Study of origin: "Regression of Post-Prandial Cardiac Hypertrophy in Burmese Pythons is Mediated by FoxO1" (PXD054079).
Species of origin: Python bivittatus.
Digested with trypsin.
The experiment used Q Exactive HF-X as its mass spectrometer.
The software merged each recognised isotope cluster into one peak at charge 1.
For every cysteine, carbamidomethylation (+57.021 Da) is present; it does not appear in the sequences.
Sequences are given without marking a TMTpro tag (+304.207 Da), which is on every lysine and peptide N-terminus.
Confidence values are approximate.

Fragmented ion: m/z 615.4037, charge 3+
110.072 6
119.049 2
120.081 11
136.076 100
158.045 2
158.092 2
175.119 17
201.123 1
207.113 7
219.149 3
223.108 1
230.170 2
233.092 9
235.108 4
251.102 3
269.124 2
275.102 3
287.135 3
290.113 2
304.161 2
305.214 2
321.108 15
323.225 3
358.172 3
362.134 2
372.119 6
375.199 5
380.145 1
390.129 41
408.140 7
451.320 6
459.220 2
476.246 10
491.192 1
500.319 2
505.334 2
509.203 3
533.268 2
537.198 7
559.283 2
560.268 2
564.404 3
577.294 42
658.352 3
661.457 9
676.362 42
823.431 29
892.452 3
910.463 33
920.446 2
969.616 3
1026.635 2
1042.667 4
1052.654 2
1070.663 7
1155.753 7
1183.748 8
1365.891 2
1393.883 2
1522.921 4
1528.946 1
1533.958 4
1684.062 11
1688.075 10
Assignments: y1 451.320; y2 564.404; y3 661.457; b6 969.616; b7 1070.663; b8 1183.748; b10 1393.883; b7-H2O 1052.654; a7 1042.667; a8 1155.753; a10 1365.891; whole tag 305.214
Best hit: ARPLVQTLPLK
Conf.: good
Other candidates: none found
Mods: only the fixed ones
Mass error: -0.6 ppm
Cleavages seen: 5 of 10
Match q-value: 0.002
Protein's organism: Python bivittatus
Observed mass: 1843.189 Da
Order taken from the database: A1-Q6